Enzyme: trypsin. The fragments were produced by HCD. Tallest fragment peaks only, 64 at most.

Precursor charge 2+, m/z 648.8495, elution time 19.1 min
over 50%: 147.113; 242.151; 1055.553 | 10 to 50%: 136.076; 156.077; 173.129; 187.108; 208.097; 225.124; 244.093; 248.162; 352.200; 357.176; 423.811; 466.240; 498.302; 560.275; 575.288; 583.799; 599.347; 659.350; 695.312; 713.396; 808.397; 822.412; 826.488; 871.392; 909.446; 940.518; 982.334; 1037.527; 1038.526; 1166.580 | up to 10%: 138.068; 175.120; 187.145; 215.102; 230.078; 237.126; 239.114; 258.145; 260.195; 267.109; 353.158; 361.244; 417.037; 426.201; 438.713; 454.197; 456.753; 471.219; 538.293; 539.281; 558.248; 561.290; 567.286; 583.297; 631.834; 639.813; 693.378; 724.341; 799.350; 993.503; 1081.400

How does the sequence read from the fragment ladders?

Since the precursor at m/z 648.8495 has charge 2+, its neutral mass is 1295.684 Da.

The y series goes from the C-terminus, and its starting value is water plus a proton (19.018):
y1 147.113: +128.095 = K
y2 248.162: +101.049 = T
y3 361.244: +113.082 = L/I
y4 498.302: +137.058 = H
y5 599.347: +101.045 = T
y6 713.396: +114.049 = N
y7 826.488: +113.092 = L/I
y8 940.518: +114.030 = N
y9 1055.553: +115.035 = D
MH+ - last y ion: 241.14 = a gap consistent with L/I + Q

Stepping through the b ions from the N-terminus, beginning from a proton (1.007):
b2 242.151: +241.144 = a gap consistent with L/I + Q
b3 357.176: +115.025 = D
b4 471.219: +114.043 = N

Sequence with mass gaps: [241.144]DNLNTHLTK. L stands for leucine or isoleucine, which have the same mass.

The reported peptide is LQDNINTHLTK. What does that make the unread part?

241.144: LQ, 241.143 by calculation
The peptide's calculated mass is 1295.683 Da.

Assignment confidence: 0.99
Annotated peaks: 147.113: y1, 225.124: b2-NH3, 230.078: int(DN), 239.114: int(TH), 242.151: b2, 244.093: int(QD), 248.162: y2, 352.200: int(THL), 353.158: int(NTH), 357.176: b3, 361.244: y3, 454.197: b4-NH3, 466.240: int(INTH), 471.219: b4, 498.302: y4, 567.286: b5-NH3, 583.297: y10-H2O++, 583.799: y10-NH3++, 599.347: y5, 713.396: y6, 826.488: y7, 940.518: y8, 1037.527: y9-H2O, 1038.526: y9-NH3, 1055.553: y9, 1166.580: y10-NH3